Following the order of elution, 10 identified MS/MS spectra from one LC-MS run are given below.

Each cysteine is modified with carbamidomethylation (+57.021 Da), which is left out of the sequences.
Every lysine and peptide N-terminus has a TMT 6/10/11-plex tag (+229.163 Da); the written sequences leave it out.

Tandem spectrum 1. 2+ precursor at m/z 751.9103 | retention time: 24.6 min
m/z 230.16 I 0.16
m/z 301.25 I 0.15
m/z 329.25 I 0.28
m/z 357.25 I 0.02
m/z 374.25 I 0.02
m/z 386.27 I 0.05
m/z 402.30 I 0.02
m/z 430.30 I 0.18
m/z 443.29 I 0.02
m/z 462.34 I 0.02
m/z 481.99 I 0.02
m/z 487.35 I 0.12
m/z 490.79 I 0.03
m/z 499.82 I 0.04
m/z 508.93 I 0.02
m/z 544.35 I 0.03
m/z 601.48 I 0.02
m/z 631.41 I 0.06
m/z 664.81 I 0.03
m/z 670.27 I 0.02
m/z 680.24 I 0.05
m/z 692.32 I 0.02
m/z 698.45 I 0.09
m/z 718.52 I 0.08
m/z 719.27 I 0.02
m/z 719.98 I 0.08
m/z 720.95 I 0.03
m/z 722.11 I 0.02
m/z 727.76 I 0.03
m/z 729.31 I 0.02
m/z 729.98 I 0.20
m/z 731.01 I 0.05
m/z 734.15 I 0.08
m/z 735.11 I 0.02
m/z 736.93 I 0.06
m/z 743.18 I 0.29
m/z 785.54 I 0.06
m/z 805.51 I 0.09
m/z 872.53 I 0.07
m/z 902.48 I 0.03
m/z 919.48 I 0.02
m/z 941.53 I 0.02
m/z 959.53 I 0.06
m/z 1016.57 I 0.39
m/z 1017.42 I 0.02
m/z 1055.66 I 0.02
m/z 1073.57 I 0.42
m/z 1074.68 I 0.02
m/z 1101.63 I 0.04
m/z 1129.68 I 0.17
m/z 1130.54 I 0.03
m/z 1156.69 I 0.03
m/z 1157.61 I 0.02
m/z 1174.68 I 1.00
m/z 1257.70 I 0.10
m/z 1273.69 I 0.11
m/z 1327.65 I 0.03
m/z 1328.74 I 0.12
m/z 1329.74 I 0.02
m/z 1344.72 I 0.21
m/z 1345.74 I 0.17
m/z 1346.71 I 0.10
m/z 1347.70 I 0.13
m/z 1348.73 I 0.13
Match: VTGPNSSSGIQAR
ID confidence: 0.99
Calculated mass: 1501.8052 Da
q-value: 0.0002
Protein: FYN-binding protein 1 (FYB1, O15117)
Protein's organism: Homo sapiens
Precursor neutral mass: 1501.806 Da
Marked peaks:
y3+ 374.25
y5+ 544.35
y6+ 631.41
y7+ 718.52
y8+ 805.51
y9+ 919.48
y10+ 1016.57
y10++ 508.93
y11+ 1073.57
y12+ 1174.68
b1+ 329.25
b2+ 430.30
b5+ 698.45
b6+ 785.54
b7+ 872.53
b8+ 959.53
b10+ 1129.68
b11+ 1257.70
b12+ 1328.74
y3-NH3+ 357.25
y9-NH3+ 902.48
y11-H2O+ 1055.66
y12-H2O+ 1156.69
b8-H2O+ 941.53
a1+ 301.25
a2+ 402.30
a10+ 1101.63
y4+ or b3+ 487.35
precursor-H2O++ 743.18
y10+ 13C 1017.42
y11+ 13C 1074.68
b10+ 13C 1130.54
b12+ 13C 1329.74

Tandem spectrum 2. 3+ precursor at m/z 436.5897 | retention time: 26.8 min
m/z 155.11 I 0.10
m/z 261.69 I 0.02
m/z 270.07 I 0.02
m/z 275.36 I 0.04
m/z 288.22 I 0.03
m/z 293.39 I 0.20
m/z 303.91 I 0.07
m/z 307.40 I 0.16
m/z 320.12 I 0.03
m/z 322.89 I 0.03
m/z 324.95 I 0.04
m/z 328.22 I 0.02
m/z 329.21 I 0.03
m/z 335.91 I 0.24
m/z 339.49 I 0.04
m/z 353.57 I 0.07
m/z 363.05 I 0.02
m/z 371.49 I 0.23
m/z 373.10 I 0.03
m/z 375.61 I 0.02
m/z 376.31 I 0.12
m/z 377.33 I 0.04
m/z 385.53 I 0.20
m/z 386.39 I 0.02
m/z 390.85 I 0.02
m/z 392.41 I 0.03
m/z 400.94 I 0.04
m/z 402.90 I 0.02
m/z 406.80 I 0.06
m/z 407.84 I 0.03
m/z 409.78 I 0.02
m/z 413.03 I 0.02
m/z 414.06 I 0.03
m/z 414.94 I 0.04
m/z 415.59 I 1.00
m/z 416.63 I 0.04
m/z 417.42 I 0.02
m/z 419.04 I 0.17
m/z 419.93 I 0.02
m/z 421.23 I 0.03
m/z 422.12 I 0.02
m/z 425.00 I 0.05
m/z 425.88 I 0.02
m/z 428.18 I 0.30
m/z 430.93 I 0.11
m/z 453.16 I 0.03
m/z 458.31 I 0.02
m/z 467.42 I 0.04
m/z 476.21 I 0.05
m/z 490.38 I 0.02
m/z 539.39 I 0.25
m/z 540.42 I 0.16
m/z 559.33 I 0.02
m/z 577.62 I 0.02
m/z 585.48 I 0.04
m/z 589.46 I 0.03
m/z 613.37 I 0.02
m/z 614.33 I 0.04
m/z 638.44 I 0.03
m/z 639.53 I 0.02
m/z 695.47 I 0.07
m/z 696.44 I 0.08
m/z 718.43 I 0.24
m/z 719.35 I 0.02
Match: M(ox)VHGVYK
ID confidence: 0.99
Calculated mass: 1306.7473 Da
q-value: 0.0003
Protein: NADH dehydrogenase [ubiquinone] 1 beta subcomplex subunit 6 (NDUFB6, O95139)
Protein's organism: Homo sapiens
Precursor neutral mass: 1306.747 Da
Marked peaks:
y1+ 376.31
y2+ 539.39
y3+ 638.44
y4+ 695.47
b2+ 476.21
b3+ 613.37
b3++ 307.40
b4++ 335.91
b5++ 385.53
precursor-H2O+++ 430.93

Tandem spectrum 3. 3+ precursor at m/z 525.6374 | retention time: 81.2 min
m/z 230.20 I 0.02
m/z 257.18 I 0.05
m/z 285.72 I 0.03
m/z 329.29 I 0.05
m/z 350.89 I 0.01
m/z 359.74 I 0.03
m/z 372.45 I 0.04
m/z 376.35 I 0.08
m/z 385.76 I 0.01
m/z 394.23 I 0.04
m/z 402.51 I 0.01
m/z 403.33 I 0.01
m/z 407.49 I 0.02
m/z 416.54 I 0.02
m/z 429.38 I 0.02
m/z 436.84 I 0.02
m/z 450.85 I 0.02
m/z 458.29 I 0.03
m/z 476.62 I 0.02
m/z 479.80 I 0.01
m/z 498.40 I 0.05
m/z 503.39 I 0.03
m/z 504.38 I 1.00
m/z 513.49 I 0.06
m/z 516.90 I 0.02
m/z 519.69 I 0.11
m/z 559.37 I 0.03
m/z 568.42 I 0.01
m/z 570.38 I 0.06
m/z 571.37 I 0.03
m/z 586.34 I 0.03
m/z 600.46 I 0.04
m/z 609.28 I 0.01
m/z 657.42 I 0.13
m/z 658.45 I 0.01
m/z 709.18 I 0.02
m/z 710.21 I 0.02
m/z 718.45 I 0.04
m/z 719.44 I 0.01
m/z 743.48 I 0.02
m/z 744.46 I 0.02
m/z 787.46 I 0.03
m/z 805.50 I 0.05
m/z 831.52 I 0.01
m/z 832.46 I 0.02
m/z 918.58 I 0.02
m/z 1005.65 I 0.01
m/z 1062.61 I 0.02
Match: IDLM(ox)SISGHK
ID confidence: 0.99
Calculated mass: 1573.8904 Da
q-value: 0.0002
Protein: Cysteine desulfurase (NFS1, Q9Y697)
Protein's organism: Homo sapiens
Precursor neutral mass: 1573.890 Da
Marked peaks:
y1+ 376.35
y2+ 513.49
y2++ 257.18
y3+ 570.38
y3++ 285.72
y4+ 657.42
y4++ 329.29
y8++ 559.37
b2+ 458.29
b4+ 718.45
b5+ 805.50
b6+ 918.58
b8+ 1062.61
b9++ 600.46
b5-H2O+ 787.46
b5-H2O++ 394.23
precursor-H2O+++ 519.69
y4+ 13C 658.45
b4+ 13C 719.44

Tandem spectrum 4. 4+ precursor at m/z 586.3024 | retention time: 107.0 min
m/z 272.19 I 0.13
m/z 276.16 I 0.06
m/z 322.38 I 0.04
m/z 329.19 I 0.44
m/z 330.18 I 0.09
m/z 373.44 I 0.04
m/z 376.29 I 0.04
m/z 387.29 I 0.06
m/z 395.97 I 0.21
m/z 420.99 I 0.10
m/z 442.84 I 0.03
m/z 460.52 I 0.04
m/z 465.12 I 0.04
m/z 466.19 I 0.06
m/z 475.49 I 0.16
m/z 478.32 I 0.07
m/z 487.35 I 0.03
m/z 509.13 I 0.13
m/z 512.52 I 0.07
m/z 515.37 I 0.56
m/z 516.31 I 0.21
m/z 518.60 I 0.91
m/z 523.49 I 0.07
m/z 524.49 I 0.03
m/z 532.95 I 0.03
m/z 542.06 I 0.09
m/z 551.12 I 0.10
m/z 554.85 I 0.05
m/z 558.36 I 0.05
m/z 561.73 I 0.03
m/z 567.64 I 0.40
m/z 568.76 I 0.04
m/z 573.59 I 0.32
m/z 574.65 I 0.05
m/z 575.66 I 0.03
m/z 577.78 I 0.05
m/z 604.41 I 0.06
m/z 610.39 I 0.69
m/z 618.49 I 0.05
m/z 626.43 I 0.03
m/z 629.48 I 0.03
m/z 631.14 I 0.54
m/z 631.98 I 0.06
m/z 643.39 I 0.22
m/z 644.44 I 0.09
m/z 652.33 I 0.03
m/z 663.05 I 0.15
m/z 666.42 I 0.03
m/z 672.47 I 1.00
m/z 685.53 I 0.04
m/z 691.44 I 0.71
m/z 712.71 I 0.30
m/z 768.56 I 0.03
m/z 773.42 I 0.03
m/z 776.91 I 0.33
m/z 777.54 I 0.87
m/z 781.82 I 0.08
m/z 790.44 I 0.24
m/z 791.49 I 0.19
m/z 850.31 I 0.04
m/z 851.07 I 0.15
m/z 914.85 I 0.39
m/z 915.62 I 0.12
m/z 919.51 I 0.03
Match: RIPHTDPVDYEFQWGPR
ID confidence: 0.99
Calculated mass: 2341.1807 Da
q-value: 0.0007
Protein: Non-structural maintenance of chromosomes element 3 homolog (NSMCE3, Q96MG7)
Protein's organism: Homo sapiens
Precursor neutral mass: 2341.180 Da
Marked peaks:
y2+ 272.19
y3+ 329.19
y4+ 515.37
y5+ 643.39
y6+ 790.44
y6++ 395.97
y7+ 919.51
y8++ 542.06
b8++ 573.59
b9++ 631.14
b9+++ 420.99
b10++ 712.71
b11++ 776.91
b11+++ 518.60
b12+++ 567.64
b13++ 914.85
b13+++ 610.39
b15+++ 691.44
y6-NH3+ 773.42
b6++ or b10+++ 475.49
y4+ 13C 516.31
y5+ 13C 644.44

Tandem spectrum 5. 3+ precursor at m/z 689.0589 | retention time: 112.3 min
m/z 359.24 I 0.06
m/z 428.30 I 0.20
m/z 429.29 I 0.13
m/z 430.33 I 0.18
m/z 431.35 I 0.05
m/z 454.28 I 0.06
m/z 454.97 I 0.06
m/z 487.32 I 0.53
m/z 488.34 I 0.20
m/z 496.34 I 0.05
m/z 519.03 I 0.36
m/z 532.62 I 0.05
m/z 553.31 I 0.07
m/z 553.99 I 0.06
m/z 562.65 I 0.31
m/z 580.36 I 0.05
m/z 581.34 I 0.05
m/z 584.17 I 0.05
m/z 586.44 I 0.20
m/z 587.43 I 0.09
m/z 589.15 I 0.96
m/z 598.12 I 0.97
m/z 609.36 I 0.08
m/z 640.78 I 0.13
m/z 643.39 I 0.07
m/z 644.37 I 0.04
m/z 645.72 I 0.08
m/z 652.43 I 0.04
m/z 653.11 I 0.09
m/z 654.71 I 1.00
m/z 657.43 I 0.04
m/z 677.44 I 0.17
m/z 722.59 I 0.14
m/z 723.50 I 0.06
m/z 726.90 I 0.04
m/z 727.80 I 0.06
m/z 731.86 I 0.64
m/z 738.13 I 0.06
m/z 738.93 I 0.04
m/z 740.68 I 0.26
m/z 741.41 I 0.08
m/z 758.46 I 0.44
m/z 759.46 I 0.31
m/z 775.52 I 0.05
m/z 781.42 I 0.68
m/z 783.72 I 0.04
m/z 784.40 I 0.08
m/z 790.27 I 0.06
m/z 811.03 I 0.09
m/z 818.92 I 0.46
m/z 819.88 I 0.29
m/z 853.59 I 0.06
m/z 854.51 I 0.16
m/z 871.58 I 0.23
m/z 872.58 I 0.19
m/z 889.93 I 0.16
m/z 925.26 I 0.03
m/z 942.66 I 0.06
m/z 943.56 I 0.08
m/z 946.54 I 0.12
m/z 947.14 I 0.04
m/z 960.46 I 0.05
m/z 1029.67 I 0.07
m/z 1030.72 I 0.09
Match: EHIIGQESAIATVGAAIR
ID confidence: 0.99
Calculated mass: 2064.1530 Da
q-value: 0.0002
Protein: Mitochondrial disaggregase (CLPB, Q9H078)
Protein's organism: Homo sapiens
Precursor neutral mass: 2064.155 Da
Marked peaks:
y4+ 430.33
y5+ 487.32
y6+ 586.44
y8+ 758.46
y9+ 871.58
y10+ 942.66
y11+ 1029.67
b2+ 496.34
b3+ 609.36
b4+ 722.59
b6++ 454.28
b7++ 519.03
b8++ 562.65
b9++ 598.12
b10++ 654.71
b12++ 740.68
b14++ 818.92
b16++ 889.93
y9-H2O+ 853.59
a3+ 581.34
y4+ 13C 431.35
y5+ 13C 488.34
y6+ 13C 587.43
b4+ 13C 723.50

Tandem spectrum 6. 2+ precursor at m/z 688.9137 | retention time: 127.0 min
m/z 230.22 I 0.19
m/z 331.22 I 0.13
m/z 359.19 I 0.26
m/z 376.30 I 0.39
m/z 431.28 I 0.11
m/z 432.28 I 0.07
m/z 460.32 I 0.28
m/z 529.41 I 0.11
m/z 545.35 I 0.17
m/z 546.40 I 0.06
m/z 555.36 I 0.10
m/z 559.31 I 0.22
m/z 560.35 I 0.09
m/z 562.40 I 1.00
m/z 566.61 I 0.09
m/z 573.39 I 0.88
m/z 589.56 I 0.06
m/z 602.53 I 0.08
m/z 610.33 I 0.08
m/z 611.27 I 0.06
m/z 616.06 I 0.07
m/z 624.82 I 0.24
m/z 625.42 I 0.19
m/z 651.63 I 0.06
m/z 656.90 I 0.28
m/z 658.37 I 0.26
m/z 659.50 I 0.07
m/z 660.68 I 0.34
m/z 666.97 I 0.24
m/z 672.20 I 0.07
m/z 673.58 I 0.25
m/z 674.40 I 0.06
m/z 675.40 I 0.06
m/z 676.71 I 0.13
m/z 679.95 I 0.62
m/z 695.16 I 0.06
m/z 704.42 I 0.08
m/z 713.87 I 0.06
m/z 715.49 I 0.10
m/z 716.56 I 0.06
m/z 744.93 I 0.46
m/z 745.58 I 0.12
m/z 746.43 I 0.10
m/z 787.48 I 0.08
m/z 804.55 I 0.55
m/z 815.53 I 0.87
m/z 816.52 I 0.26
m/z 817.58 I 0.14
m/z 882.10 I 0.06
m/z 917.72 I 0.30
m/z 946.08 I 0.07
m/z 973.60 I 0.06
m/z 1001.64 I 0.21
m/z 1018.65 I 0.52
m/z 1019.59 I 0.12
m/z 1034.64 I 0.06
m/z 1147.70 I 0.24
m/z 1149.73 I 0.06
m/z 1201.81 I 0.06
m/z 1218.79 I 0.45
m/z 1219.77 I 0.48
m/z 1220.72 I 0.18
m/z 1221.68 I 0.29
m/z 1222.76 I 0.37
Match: ETLIEWK
ID confidence: 0.95
Calculated mass: 1375.8117 Da
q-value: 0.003
Protein: Putative RNA polymerase II subunit B1 CTD phosphatase RPAP2 (RPAP2, Q8IXW5)
Protein's organism: Homo sapiens
Precursor neutral mass: 1375.813 Da
Marked peaks:
y1+ 376.30
y2+ 562.40
y4+ 804.55
y5+ 917.72
y6+ 1018.65
b1+ 359.19
b2+ 460.32
b3+ 573.39
b5+ 815.53
b6+ 1001.64
b3-H2O+ 555.36
a1+ 331.22
a6+ 973.60
a3+ or y2-NH3+ 545.35
precursor-H2O++ 679.95
b5+ 13C 816.52
y6+ 13C 1019.59

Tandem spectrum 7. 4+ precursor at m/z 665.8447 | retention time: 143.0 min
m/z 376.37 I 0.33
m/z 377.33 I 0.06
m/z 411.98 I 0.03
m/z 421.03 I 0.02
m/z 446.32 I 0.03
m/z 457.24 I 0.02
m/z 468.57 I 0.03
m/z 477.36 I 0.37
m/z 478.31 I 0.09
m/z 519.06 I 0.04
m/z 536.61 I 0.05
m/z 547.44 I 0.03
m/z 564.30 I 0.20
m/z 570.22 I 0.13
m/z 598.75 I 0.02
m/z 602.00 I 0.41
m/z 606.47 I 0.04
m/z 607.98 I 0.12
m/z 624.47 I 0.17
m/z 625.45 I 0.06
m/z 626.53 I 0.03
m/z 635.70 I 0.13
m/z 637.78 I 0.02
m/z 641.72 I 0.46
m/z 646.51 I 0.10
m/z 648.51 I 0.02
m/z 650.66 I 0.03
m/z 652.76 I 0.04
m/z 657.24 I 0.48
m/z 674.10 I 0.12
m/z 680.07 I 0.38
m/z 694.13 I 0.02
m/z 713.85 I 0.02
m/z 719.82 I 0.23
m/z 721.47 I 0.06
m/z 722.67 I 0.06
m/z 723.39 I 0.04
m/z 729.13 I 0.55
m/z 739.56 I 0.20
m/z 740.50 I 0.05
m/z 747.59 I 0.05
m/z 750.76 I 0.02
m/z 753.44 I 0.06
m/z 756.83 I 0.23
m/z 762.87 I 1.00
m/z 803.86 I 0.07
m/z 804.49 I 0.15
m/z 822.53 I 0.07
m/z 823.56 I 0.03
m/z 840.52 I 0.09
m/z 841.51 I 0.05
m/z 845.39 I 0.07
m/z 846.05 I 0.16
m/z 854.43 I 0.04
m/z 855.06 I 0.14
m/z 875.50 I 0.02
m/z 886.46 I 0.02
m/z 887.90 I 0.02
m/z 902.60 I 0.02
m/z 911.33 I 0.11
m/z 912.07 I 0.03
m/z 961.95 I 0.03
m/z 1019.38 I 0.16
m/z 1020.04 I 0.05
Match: EHIHMNATQWETLTDFTK
ID confidence: 0.99
Calculated mass: 2659.3470 Da
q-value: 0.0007
Protein: DNA/RNA-binding protein KIN17 (KIN, O60870)
Protein's organism: Homo sapiens
Precursor neutral mass: 2659.350 Da
Marked peaks:
y1+ 376.37
y2+ 477.36
y3+ 624.47
y5+ 840.52
b9++ 646.51
b12++ 854.43
b12+++ 570.22
b13++ 911.33
b13+++ 607.98
b14+++ 641.72
b15++ 1019.38
b15+++ 680.07
b16+++ 729.13
y3-H2O+ 606.47
y4-H2O+ 721.47
y5-H2O+ 822.53
y4+ or b10++ 739.56
y1+ 13C 377.33
y3+ 13C 625.45
y5+ 13C 841.51

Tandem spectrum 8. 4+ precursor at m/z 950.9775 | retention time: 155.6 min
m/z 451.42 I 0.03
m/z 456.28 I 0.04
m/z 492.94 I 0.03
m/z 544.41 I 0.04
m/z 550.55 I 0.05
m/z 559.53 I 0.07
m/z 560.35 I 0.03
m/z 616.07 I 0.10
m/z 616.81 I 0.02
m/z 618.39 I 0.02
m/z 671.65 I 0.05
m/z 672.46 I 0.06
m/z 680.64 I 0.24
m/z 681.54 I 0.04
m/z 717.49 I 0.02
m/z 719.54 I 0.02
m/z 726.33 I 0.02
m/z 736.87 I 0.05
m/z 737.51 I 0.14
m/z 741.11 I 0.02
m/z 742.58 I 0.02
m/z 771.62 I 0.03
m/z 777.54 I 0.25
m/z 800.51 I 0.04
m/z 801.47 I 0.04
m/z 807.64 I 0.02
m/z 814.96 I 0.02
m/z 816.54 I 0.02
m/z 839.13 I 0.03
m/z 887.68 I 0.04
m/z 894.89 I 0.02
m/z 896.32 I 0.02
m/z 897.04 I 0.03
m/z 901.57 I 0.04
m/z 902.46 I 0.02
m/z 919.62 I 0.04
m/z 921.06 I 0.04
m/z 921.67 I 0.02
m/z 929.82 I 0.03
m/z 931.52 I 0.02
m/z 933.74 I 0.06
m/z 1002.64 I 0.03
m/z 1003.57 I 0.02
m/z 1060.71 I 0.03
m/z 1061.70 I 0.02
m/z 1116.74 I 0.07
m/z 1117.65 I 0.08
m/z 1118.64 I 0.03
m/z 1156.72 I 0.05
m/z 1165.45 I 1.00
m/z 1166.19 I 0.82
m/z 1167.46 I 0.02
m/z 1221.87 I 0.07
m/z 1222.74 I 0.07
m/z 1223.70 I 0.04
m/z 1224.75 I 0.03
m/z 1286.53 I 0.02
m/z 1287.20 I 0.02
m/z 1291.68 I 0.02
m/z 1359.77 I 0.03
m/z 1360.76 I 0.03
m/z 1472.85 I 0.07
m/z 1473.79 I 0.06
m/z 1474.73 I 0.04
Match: TNVQQTTDLEIPPPGTPHSELLEEVECTPSPR
ID confidence: 0.90
Calculated mass: 3799.8777 Da
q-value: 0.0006
Protein: E3 ubiquitin-protein ligase HECTD1 (HECTD1, Q9ULT8)
Protein's organism: Homo sapiens
Precursor neutral mass: 3799.881 Da
Marked peaks:
y4+ 456.28
y6+ 717.49
y20++ 1116.74
y21++ 1165.45
y21+++ 777.54
b3+ 544.41
b4+ 672.46
b5+ 800.51
b6+ 901.57
b7+ 1002.64
b8+ 1117.65
b9++ 616.07
b10+ 1359.77
b10++ 680.64
b11+ 1472.85
b6+ 13C 902.46
b7+ 13C 1003.57
b8+ 13C 1118.64
b10+ 13C 1360.76
b11+ 13C 1473.79

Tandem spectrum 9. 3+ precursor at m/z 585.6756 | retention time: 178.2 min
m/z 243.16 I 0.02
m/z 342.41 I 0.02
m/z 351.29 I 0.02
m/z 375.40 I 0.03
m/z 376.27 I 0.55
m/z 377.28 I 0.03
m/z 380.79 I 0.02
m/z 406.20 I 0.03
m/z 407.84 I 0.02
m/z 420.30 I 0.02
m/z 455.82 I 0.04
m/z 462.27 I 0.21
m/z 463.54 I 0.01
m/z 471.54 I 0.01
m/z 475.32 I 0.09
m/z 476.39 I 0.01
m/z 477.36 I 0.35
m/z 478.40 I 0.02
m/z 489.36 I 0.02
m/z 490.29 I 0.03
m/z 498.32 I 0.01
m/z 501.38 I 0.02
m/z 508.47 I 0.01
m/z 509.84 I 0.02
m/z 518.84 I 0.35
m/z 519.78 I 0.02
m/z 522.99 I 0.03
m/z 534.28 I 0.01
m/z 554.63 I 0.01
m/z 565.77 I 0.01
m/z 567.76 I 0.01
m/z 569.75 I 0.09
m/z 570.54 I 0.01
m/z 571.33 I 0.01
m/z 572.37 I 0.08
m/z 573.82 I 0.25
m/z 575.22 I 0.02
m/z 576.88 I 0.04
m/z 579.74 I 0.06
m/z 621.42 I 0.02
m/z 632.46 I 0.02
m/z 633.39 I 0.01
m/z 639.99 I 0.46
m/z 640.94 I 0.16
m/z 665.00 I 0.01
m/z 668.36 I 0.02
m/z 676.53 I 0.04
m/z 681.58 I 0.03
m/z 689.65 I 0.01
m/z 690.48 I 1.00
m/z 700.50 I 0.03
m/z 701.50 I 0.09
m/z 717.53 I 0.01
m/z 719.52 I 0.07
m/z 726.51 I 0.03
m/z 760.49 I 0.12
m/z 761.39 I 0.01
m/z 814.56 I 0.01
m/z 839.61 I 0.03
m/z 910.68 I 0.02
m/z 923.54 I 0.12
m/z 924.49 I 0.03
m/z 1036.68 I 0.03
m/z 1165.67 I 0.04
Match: SIAMQYLELTK
ID confidence: 0.99
Calculated mass: 1754.0054 Da
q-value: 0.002
Protein: von Willebrand factor A domain-containing protein 8 (VWA8, A3KMH1)
Protein's organism: Homo sapiens
Precursor neutral mass: 1754.005 Da
Marked peaks:
y1+ 376.27
y2+ 477.36
y4+ 719.52
b4+ 632.46
b5+ 760.49
b6+ 923.54
b6++ 462.27
b7+ 1036.68
b7++ 518.84
b8+ 1165.67
b9++ 639.99
b10++ 690.48
y3-H2O+ 572.37
y4-H2O+ 701.50
y6-H2O++ 489.36
b10-H2O++ 681.58
precursor-H2O+++ 579.74
y1+ 13C 377.28
y2+ 13C 478.40
b4+ 13C 633.39
b5+ 13C 761.39
b6+ 13C 924.49

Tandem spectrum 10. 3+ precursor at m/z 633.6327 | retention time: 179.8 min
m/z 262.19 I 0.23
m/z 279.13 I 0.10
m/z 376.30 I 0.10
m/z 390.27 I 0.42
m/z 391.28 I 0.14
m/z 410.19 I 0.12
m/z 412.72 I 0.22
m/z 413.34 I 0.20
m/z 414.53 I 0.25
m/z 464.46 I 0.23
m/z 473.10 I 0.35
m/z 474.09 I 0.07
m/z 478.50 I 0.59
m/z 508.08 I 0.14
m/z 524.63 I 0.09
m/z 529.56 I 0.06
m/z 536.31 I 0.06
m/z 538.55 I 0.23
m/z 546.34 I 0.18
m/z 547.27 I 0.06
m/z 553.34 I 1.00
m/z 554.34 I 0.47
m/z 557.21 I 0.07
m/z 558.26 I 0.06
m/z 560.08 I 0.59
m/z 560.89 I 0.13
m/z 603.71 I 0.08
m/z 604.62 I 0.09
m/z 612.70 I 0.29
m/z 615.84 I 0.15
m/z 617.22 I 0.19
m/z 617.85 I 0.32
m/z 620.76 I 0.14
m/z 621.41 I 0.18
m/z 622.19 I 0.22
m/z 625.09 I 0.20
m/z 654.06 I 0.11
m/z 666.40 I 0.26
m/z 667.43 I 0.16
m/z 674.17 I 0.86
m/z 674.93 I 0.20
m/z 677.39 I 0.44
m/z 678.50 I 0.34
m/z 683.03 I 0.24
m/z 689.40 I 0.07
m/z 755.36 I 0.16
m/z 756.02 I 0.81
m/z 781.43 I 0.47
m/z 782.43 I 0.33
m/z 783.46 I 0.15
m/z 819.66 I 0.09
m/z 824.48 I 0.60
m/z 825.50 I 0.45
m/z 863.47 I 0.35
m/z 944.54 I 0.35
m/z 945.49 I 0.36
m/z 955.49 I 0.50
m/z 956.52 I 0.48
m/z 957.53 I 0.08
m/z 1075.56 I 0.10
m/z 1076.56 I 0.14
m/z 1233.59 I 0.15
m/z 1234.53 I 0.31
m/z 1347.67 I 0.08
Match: MGQMFMYDLYQSR
ID confidence: 0.99
Calculated mass: 1897.8728 Da
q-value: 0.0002
Protein: Cleavage and polyadenylation specificity factor subunit 2 (CPSF2, Q9P2I0)
Protein's organism: Homo sapiens
Precursor neutral mass: 1897.876 Da
Marked peaks:
y2+ 262.19
y3+ 390.27
y4+ 553.34
y5+ 666.40
y6+ 781.43
y7+ 944.54
y7++ 473.10
y8+ 1075.56
y8++ 538.55
b3+ 546.34
b5+ 824.48
b5++ 412.72
b6+ 955.49
b6++ 478.50
b7++ 560.08
b8+ 1233.59
b8++ 617.22
b9++ 674.17
b10++ 755.36
b11++ 819.66
y4-NH3+ 536.31
b4+ or y10++ 677.39
b3+ 13C 547.27
y4+ 13C 554.34

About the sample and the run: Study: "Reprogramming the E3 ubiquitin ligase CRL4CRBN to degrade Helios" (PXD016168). Source species: Homo sapiens. The sample: run type: fraction series; strain: Jurkat; material: cells; health: T-cell acute lymphoblastic leukemia cell line; time: 4 hours; tmt channels: vehicle (DMSO) x3, ALV1 1 µM, ALV2 1 µM; fraction: 24. The protease here was trypsin. Tandem mass spectra were obtained on Orbitrap Fusion Lumos by means of CID fragmentation. Fragment m/z values are accurate only to about 0.5.